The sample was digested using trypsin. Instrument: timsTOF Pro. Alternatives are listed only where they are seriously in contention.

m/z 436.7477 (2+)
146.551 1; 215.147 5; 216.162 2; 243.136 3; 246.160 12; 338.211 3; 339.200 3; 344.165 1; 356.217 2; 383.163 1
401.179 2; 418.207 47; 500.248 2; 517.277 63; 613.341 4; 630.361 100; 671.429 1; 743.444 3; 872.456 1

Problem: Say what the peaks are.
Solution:
246.16,y2+
418.21,y4+
517.28,y5+
630.36,y6+
743.44,y7+
243.14,b2+
356.22,b3+
401.18,y4-NH3+
500.25,y5-NH3+
613.34,y6-NH3+
338.21,b3-H2O+

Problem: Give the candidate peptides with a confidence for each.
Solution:
  EILVGDAR (high, 99%)